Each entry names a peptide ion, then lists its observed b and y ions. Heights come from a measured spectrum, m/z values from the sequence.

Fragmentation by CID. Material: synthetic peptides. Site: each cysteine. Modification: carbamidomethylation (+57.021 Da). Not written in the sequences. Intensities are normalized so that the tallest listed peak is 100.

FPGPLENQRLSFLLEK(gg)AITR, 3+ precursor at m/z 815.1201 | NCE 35
245.128 ... 3 [b2]
276.167 ... 10 [y2]
302.150 ... 5 [b3]
389.251 ... 13 [y3]
460.288 ... 26 [y4]
472.780 ... 8 [y7++]
512.287 ... 5 [b5]
520.270 ... 8 [b9++]
529.322 ... 5 [y8++]
576.812 ... 8 [b10++]
602.856 ... 5 [y9++]
620.328 ... 15 [b11++]
641.329 ... 5 [b6]
693.862 ... 8 [b12++]
702.426 ... 44 [y5]
750.404 ... 26 [b13++]
755.372 ... 5 [b7]
780.965 ... 10 [y12++]
806.946 ... 8 [b14++]
831.468 ... 51 [y6]
844.994 ... 8 [y13++]
871.467 ... 18 [b15++]
883.431 ... 3 [b8]
902.015 ... 26 [y14++]
944.552 ... 44 [y7]
966.537 ... 26 [y15++]
992.536 ... 13 [b16++]
1023.079 ... 23 [y16++]
1028.055 ... 5 [b17++]
1039.532 ... 3 [b9]
1057.636 ... 21 [y8]
1071.605 ... 100 [y17++]
1084.597 ... 13 [b18++]
1100.116 ... 90 [y18++]
1135.121 ... 5 [b19++]
1148.642 ... 26 [y19++]
1204.705 ... 8 [y9]
1239.648 ... 5 [b11]
1291.737 ... 5 [y10]
1386.716 ... 3 [b12]
1404.821 ... 3 [y11]
1499.801 ... 3 [b13]

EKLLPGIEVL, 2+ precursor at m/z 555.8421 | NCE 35
231.170 ... 6 [y2]
258.145 ... 6 [b2]
360.213 ... 11 [y3]
371.229 ... 3 [b3]
440.761 ... 7 [b8++]
473.297 ... 5 [y4]
484.313 ... 40 [b4]
490.295 ... 52 [b9++]
491.321 ... 35 [y9++]
530.318 ... 6 [y5]
581.366 ... 2 [b5]
627.371 ... 100 [y6]
740.455 ... 2 [y7]
751.471 ... 15 [b7]
853.539 ... 7 [y8]
880.514 ... 10 [b8]
979.582 ... 10 [b9]
981.634 ... 1 [y9]

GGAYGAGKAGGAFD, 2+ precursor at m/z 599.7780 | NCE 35
186.087 ... 4 [b3]
281.113 ... 25 [y2]
331.666 ... 6 [b8++]
333.166 ... 6 [y7++]
349.151 ... 15 [b4]
352.150 ... 4 [y3]
361.677 ... 8 [y8++]
367.185 ... 2 [b9++]
395.696 ... 1 [b10++]
397.196 ... 7 [y9++]
406.172 ... 13 [b5]
409.172 ... 6 [y4]
424.206 ... 2 [b11++]
425.706 ... 3 [y10++]
459.725 ... 30 [b12++]
466.193 ... 10 [y5]
477.209 ... 59 [b6]
507.238 ... 52 [y11++]
533.259 ... 48 [b13++]
534.231 ... 54 [b7]
537.230 ... 21 [y6]
542.757 ... 13 [y12++]
571.267 ... 11 [y13++]
662.326 ... 21 [b8]
665.325 ... 18 [y7]
722.347 ... 99 [y8]
733.363 ... 19 [b9]
790.384 ... 17 [b10]
793.384 ... 41 [y9]
847.406 ... 8 [b11]
850.405 ... 100 [y10]
918.443 ... 55 [b12]
1013.469 ... 7 [y11]
1065.511 ... 2 [b13]

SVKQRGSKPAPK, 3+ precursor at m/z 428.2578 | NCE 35
147.113 ... 13 [y1]
244.166 ... 13 [y2]
300.185 ... 20 [b5++]
315.203 ... 7 [y3]
328.696 ... 20 [b6++]
342.706 ... 13 [y7++]
372.212 ... 20 [b7++]
412.255 ... 33 [y4]
420.756 ... 20 [y8++]
484.785 ... 47 [y9++]
520.304 ... 40 [b10++]
540.350 ... 47 [y5]
548.833 ... 100 [y10++]
568.830 ... 27 [b11++]

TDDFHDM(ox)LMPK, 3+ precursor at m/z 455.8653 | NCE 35
147.113 ... 3 [y1]
217.082 ... 12 [b2]
244.166 ... 4 [y2]
308.622 ... 4 [b5++]
332.109 ... 5 [b3]
366.135 ... 6 [b6++]
375.206 ... 1 [y3]
375.680 ... 2 [y6++]
439.653 ... 6 [b7++]
444.209 ... 39 [y7++]
479.177 ... 2 [b4]
488.290 ... 5 [y4]
496.195 ... 3 [b8++]
517.744 ... 22 [y8++]
561.715 ... 4 [b9++]
575.257 ... 100 [y9++]
610.242 ... 6 [b10++]
616.236 ... 2 [b5]
632.770 ... 39 [y10++]
635.326 ... 4 [y5]
750.352 ... 4 [y6]

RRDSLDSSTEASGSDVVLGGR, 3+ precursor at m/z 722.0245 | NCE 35
214.622 ... 9 [b3++]
232.140 ... 2 [y2]
258.138 ... 5 [b4++]
289.162 ... 6 [y3]
300.695 ... 6 [y6++]
313.210 ... 5 [b2]
314.680 ... 5 [b5++]
358.208 ... 2 [y7++]
372.193 ... 100 [b6++]
401.725 ... 3 [y8++]
402.246 ... 12 [y4]
415.709 ... 6 [b7++]
428.236 ... 6 [b3]
430.235 ... 3 [y9++]
459.225 ... 6 [b8++]
473.751 ... 8 [y10++]
501.314 ... 20 [y5]
509.270 ... 5 [y11++]
509.749 ... 2 [b9++]
515.268 ... 9 [b4]
573.791 ... 11 [y12++]
574.271 ... 58 [b10++]
600.383 ... 64 [y6]
609.789 ... 21 [b11++]
624.315 ... 3 [y13++]
628.353 ... 14 [b5]
653.305 ... 18 [b12++]
667.831 ... 11 [y14++]
681.816 ... 18 [b13++]
711.347 ... 8 [y15++]
715.410 ... 21 [y7]
743.379 ... 8 [b6]
768.860 ... 9 [y16++]
782.845 ... 62 [b15++]
802.442 ... 23 [y8]
825.402 ... 6 [y17++]
830.411 ... 6 [b7]
832.380 ... 21 [b16++]
859.463 ... 39 [y9]
868.919 ... 11 [y18++]
881.914 ... 12 [b17++]
917.444 ... 8 [b8]
926.432 ... 6 [y19++]
938.456 ... 20 [b18++]
946.495 ... 38 [y10]
966.966 ... 9 [b19++]
995.477 ... 14 [b20++]
1004.483 ... 11 [y20++]
1017.532 ... 30 [y11]
1018.491 ... 21 [b9]
1146.575 ... 6 [y12]
1147.534 ... 3 [b10]
1218.571 ... 3 [b11]
1247.623 ... 2 [y13]
1334.655 ... 3 [y14]
1421.687 ... 36 [y15]
1736.830 ... 5 [y18]

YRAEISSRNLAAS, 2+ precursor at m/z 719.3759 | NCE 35
320.172 ... 13 [b2]
391.209 ... 4 [b3]
475.251 ... 3 [y5]
482.254 ... 20 [b8++]
520.251 ... 25 [b4]
524.275 ... 1 [y10++]
539.275 ... 13 [b9++]
595.817 ... 10 [b10++]
631.352 ... 44 [y6]
633.336 ... 15 [b5]
637.844 ... 5 [y12++]
666.855 ... 100 [b12++]
805.416 ... 21 [y8]
807.400 ... 7 [b7]
918.500 ... 37 [y9]
963.501 ... 3 [b8]
1047.543 ... 10 [y10]
1118.580 ... 44 [y11]

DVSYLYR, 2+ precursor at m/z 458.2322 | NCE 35
175.119 ... 3 [y1]
215.103 ... 32 [b2]
302.135 ... 11 [b3]
338.182 ... 11 [y2]
351.184 ... 3 [y5++]
400.719 ... 7 [y6++]
451.266 ... 60 [y3]
465.198 ... 3 [b4]
578.282 ... 8 [b5]
614.330 ... 22 [y4]
701.362 ... 100 [y5]
741.345 ... 2 [b6]

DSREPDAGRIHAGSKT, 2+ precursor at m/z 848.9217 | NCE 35
359.167 ... 1 [b3]
488.210 ... 4 [b4]
585.263 ... 11 [b5]
600.310 ... 1 [y6]
617.800 ... 1 [b11++]
681.829 ... 2 [b13++]
700.290 ... 27 [b6]
713.394 ... 1 [y7]
747.892 ... 2 [y14++]
771.327 ... 2 [b7]
789.393 ... 42 [b15++]
791.408 ... 100 [y15++]
828.348 ... 2 [b8]
997.554 ... 37 [y10]
1209.633 ... 7 [y12]
1338.676 ... 1 [y13]